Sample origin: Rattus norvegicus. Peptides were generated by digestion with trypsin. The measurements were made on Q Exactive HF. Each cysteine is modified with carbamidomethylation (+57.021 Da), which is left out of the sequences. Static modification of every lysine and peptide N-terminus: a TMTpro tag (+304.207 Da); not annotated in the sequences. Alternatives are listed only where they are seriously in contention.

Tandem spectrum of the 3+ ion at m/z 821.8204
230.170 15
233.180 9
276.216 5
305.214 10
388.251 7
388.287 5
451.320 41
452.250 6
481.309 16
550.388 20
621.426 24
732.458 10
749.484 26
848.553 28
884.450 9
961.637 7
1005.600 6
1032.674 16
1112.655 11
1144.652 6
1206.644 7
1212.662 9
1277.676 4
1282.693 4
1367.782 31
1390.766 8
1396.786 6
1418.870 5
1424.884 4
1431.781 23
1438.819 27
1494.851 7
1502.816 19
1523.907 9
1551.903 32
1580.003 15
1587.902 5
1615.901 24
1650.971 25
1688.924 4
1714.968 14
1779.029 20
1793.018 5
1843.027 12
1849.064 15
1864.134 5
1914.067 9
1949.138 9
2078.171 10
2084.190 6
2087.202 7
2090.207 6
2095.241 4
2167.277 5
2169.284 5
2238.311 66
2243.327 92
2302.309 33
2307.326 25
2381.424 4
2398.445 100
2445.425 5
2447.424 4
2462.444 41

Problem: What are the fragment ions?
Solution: y(1) +K (451.32) | y(2) +V (550.39) | y(3) +A (621.43) | y(4) +Q (749.48) | y(5) +V (848.55) | y(6) +I (961.64) | y(7) +A (1032.67) | y(9) +KD (1580.00) | b(1) +M[+15.9949] (452.25) | b(5) (884.45) | b(7) +KD (1431.78) | b(8) +A (1502.82) | b(9) +I (1615.90) | b(10) +V (1714.97) | b(11) +Q (1843.03) | b(12) +A (1914.07) | y(4)-17 (732.46) | b(7)-64 (1367.78) | b(8)-64 (1438.82) | b(9)-64 (1551.90) | b(10)-64 (1650.97) | b(11)-64 (1779.03) | b(13)-64 (1949.14) | a(9) (1587.90) | cleaved tag (305.21)

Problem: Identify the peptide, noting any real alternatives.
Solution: M[+15.9949]FGIDKDAIVQAVK
Confidence: 0.99